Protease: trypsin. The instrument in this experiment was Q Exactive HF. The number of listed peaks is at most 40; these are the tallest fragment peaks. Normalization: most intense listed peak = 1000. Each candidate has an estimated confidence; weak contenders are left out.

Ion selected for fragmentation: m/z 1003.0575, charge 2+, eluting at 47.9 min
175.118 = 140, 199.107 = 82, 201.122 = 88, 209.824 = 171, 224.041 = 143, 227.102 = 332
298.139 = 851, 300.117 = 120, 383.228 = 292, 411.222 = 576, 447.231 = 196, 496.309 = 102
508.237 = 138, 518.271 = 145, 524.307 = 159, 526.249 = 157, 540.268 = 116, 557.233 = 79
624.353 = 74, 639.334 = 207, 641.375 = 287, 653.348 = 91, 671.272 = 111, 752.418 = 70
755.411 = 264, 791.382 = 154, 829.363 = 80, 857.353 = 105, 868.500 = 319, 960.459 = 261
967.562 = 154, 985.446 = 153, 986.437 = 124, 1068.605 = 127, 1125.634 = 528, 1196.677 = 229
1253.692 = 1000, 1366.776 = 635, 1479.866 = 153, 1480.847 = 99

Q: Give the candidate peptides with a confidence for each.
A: {"EVPEAIIGAGTVINPQQLR": "almost certain, 99%"}

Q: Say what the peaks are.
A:
m/z 1253.692: y12
m/z 298.139: int PEA
m/z 1366.776: y13
m/z 411.222: int PEAI
m/z 1125.634: y10
m/z 227.102: int PE
m/z 868.500: y7
m/z 641.375: y5
m/z 755.411: y6
m/z 1196.677: y11
m/z 639.334: b6
m/z 524.307: int PEAII
m/z 526.249: b5
m/z 967.562: y8
m/z 1479.866: y14
m/z 175.118: y1
m/z 508.237: b5-H2O
m/z 1068.605: y9
m/z 201.122: a2
m/z 199.107: int PE-CO
m/z 624.353: y5-NH3
m/z 752.418: b7